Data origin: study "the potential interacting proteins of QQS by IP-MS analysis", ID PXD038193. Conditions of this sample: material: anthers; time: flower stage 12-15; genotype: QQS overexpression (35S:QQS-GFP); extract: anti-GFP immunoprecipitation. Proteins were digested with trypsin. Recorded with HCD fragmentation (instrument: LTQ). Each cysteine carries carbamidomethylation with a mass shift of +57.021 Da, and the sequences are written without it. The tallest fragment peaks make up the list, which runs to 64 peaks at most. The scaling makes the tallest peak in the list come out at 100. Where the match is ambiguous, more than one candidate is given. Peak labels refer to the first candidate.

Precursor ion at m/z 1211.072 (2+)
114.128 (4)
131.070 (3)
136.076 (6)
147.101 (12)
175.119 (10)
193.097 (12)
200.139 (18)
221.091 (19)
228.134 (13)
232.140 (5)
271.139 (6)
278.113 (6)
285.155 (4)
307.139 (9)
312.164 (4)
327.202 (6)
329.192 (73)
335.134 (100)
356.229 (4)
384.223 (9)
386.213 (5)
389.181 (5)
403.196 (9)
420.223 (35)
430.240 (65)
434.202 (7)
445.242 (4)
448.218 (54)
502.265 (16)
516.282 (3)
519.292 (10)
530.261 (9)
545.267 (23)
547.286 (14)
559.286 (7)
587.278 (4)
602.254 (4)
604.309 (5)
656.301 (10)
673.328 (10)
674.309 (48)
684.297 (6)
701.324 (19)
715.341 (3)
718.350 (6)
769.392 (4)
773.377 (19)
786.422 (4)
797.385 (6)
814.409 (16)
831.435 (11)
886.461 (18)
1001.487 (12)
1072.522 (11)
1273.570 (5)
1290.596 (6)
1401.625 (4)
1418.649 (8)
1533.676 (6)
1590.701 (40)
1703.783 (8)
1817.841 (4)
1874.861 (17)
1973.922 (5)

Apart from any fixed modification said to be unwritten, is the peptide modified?
Yes. Present: dioxidation on W12.

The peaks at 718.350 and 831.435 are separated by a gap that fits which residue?
Observed difference: 113.085. Matching residue: leucine or isoleucine (L/I). Residue mass: 113.084.

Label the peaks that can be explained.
[(335.134, "b3"), (329.192, "y3"), (430.240, "y4"), (448.218, "b4"), (674.309, "y6"), (1590.701, "y14"), (420.223, "a4"), (545.267, "y5"), (701.324, "b7-17"), (221.091, "b2"), (773.377, "y7"), (886.461, "y8"), (200.139, "internal NI-28"), (1874.861, "y17"), (814.409, "b8-17"), (547.286, "b5"), (228.134, "internal NI"), (1001.487, "y9"), (193.097, "a2"), (831.435, "b8"), (1072.522, "y10"), (519.292, "a5"), (175.119, "y1"), (656.301, "y6-18"), (530.261, "b5-17"), (384.223, "internal NIVG"), (307.139, "a3"), (1418.649, "y12"), (1703.783, "y15"), (718.350, "b7"), (327.202, "internal NIV"), (271.139, "internal VGN"), (1533.676, "y13"), (278.113, "internal YN"), (1290.596, "y11"), (136.076, "immonium Y"), (232.140, "y2"), (1273.570, "y11-17"), (604.309, "b6"), (1973.922, "y18"), (587.278, "b6-17"), (1401.625, "y12-17"), (1817.841, "y16"), (285.155, "internal GNI"), (312.164, "y3-17")]

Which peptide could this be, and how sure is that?
GYNIVGNIGDQW[Dioxidation]ADLVEDTPGR
Confidence in the match: 0.90
Next best: none close